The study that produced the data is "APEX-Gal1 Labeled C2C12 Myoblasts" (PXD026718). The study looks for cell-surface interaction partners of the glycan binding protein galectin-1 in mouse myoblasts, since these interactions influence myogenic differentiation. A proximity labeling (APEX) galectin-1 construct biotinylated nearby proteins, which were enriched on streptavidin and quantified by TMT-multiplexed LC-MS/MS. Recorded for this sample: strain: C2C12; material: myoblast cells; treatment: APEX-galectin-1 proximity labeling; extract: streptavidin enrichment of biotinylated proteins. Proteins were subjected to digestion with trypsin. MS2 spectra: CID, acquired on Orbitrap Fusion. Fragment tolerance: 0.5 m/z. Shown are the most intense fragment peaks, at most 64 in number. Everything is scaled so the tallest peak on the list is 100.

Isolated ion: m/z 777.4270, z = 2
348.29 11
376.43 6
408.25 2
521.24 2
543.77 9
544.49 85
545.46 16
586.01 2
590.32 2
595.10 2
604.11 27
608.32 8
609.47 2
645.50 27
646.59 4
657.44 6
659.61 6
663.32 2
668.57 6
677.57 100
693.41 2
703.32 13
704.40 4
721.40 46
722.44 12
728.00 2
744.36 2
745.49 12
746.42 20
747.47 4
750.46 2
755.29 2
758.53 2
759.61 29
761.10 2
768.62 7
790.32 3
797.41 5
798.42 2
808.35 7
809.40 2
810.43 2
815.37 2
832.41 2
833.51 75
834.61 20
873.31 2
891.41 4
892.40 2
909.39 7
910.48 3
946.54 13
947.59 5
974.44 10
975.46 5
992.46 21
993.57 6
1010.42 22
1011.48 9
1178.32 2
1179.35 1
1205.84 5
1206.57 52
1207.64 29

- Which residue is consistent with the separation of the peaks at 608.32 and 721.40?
  For a gap of 113.08, the match is leucine or isoleucine (L/I), with residue mass 113.08.

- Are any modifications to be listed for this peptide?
  Affirmative: oxidation on M3 and a TMT 6/10/11-plex tag on K12.

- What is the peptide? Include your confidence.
  TVM(ox)PYISTTPAK(tmt)
Estimated confidence: 0.99

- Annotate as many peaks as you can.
  348.29 (b3+), 544.49 (y3+), 545.46 (y3+ M+1), 604.11 (y9++), 608.32 (b5+), 609.47 (b5+ M+1), 645.50 (y4+), 646.59 (y4+ M+1), 677.57 (y10++), 693.41 (a6+), 703.32 (b6-H2O+), 704.40 (b6-H2O+ M+1), 721.40 (b6+), 722.44 (b6+ M+1), 746.42 (y5+), 747.47 (y5+ M+1), 790.32 (b7-H2O+), 808.35 (b7+), 809.40 (b7+ M+1), 833.51 (y6+), 834.61 (y6+ M+1), 891.41 (b8-H2O+), 909.39 (b8+), 910.48 (b8+ M+1), 946.54 (y7+), 947.59 (y7+ M+1), 992.46 (b9-H2O+), 993.57 (b9-H2O+ M+1), 1010.42 (b9+), 1011.48 (b9+ M+1), 1206.57 (y9+), 1207.64 (y9+ M+1)

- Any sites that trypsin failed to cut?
  No.

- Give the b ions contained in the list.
  b3, b5, b6, b7, b8 and b9.